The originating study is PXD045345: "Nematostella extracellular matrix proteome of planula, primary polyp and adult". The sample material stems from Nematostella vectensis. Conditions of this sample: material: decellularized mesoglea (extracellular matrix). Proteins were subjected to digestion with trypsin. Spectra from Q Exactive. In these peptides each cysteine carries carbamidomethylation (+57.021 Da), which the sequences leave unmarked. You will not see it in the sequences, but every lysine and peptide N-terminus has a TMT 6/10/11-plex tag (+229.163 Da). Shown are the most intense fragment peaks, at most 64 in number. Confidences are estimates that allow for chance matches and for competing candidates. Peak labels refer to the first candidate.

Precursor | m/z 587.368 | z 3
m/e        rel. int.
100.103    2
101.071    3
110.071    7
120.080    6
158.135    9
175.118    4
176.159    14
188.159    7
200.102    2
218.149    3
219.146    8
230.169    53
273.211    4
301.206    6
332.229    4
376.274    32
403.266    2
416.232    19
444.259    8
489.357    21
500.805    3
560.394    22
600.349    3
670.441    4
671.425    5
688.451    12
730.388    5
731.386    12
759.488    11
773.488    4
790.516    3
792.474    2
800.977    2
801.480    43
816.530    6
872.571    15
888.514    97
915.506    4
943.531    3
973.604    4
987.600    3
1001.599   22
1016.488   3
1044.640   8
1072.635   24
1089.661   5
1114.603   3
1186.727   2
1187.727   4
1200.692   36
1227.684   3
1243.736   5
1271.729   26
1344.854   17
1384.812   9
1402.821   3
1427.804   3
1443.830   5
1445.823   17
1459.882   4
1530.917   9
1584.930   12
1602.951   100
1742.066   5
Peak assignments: 376.274 (y(1) +K) | 489.357 (y(2) +L) | 560.394 (y(3) +A) | 688.451 (y(4) +Q) | 759.488 (y(5) +A) | 872.571 (y(6) +L) | 987.600 (y(7) +D) | 1344.854 (y(8) +K) | 1459.882 (y(9) +D) | 301.206 (b(1) +A) | 416.232 (b(2) +D) | 773.488 (b(3) +K) | 888.514 (b(4) +D) | 1001.599 (b(5) +L) | 1072.635 (b(6) +A) | 1200.692 (b(7) +Q) | 1271.729 (b(8) +A) | 1384.812 (b(9) +L) | 670.441 (y(4)-H2O) | 671.425 (y(4)-NH3) | 273.211 (a(1)) | 973.604 (a(5)) | 1044.640 (a(6)) | 1243.736 (a(8)) | 200.102 (int AQ) | 101.071 (Q immonium) | 230.169 (cleaved tag)
Top hit: ADKDLAQALK
Confidence in the match: 0.99
Molecular formula: C70[13C]12H141N16[15N]3O22
Monoisotopic mass: 1759.0812 Da
Backbone bonds with an ion: 9 of 9
Species: Nematostella vectensis
Order not shown by the fragments: none